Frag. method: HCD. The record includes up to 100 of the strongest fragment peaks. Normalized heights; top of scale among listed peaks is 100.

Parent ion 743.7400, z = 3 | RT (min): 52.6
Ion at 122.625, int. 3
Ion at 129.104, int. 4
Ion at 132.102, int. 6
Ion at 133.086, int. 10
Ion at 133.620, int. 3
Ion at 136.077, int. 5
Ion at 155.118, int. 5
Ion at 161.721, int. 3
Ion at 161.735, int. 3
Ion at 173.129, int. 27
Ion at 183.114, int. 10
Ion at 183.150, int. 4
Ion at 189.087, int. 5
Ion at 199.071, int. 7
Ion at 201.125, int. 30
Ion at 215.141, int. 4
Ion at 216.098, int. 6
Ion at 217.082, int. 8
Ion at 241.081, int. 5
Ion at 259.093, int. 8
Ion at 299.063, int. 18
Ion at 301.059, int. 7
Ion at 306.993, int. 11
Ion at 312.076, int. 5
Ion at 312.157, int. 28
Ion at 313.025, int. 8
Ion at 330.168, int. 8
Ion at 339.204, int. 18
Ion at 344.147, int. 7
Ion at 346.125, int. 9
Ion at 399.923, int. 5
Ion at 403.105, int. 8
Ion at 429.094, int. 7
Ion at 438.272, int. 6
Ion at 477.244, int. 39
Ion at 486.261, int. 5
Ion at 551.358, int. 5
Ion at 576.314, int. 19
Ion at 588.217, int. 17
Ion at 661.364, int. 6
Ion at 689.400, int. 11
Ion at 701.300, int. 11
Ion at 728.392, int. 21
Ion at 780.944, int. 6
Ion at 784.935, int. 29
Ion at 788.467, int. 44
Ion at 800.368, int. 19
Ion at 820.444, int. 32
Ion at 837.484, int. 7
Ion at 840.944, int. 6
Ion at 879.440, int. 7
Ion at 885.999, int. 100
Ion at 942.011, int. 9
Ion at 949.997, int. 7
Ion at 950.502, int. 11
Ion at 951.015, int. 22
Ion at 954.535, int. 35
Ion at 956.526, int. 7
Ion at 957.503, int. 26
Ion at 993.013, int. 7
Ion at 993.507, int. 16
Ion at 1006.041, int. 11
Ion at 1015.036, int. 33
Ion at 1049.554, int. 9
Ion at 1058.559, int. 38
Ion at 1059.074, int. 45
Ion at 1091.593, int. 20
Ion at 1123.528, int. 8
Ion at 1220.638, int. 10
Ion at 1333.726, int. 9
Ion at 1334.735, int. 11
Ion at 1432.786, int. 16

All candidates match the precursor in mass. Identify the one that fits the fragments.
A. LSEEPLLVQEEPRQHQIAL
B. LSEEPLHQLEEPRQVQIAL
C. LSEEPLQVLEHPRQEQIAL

Answer: C (LSEEPLQVLEHPRQEQIAL). Matches among the b and y ions: 13 for A, 11 for B and 16 for C.

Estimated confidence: firm
Fragment assignments:
132.102  y1
173.129  a2
183.114  b2-H2O
189.087  internal SE-CO
199.071  internal SE-H2O
201.125  b2
217.082  internal SE
241.081  internal EE-H2O
259.093  internal EE
312.157  b3-H2O
330.168  b3
339.204  internal PLQ
346.125  internal SEE
438.272  internal PLQV
477.244  internal LEHP
551.358  internal PLQVL
780.944  y13 2+
837.484  y14 2+
879.440  b8-NH3
885.999  y15 2+
942.011  y16-NH3 2+
950.502  y16 2+
954.535  y8
957.503  b16 2+
1006.041  y17-H2O 2+
1015.036  y17 2+
1049.554  b18 2+
1058.559  y18 2+
1091.593  y9
1220.638  y10
1333.726  y11
1334.735  y11 iso1
1432.786  y12